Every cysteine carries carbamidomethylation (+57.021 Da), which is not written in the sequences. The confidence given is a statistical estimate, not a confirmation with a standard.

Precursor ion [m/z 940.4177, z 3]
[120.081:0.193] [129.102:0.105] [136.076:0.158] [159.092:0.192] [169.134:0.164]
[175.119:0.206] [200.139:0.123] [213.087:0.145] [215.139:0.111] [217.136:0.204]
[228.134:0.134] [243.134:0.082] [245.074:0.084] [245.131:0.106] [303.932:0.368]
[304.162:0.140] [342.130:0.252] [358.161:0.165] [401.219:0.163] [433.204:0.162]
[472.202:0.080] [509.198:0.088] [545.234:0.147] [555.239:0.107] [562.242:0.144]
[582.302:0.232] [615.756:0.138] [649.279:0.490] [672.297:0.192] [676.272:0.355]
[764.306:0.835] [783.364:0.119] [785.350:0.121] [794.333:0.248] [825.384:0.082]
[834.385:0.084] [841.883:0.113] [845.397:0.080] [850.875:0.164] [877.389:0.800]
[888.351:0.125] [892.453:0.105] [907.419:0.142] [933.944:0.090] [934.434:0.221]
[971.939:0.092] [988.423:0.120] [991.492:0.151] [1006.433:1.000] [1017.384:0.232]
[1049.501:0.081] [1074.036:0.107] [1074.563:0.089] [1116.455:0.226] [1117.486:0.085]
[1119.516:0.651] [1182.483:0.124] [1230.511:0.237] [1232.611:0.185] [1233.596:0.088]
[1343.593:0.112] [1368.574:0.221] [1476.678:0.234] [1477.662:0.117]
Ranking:
1. GRESDMPDEVNIDELLELDSEEER (confidence 90%)
Elemental formula: C114H183N31O50S
Calculated mass: 2818.2451 Da
Precursor error: -4.9 ppm
Share of listed intensity explained: 66%
Bond coverage: 17 of 23
Organism: Mus musculus
What each peak is: 175.119: y(1), 200.139: int(NI-CO), 213.087: int(PD), 215.139: int(EL-CO), 228.134: int(NI), 243.134: int(EL), 304.162: y(2), 342.130: int(PDE), 358.161: int(IDE), 433.204: y(3), 472.202: int(NIDE), 509.198: b(9)^2, 545.234: b(5), 555.239: int(PDEVN), 562.242: y(4), 615.756: b(11)^2, 649.279: y(5), 672.297: b(12)^2, 676.272: b(6), 764.306: y(6), 794.333: b(14)^2, 850.875: b(15)^2, 877.389: y(7), 888.351: b(8), 907.419: b(16)^2, 971.939: b(17)^2, 988.423: y(8)-H2O, 1006.433: y(8), 1116.455: b(10), 1119.516: y(9), 1230.511: b(11), 1232.611: y(10), 1343.593: b(12), 1476.678: y(12)

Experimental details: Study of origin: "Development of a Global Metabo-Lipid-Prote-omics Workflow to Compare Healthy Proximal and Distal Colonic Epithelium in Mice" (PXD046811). Organism(s): Mus musculus. Sample conditions: genotype: wild type; health: healthy. The protease used was trypsin. The peptide ions were fragmented by HCD; the mass spectrometer was Q Exactive HF-X.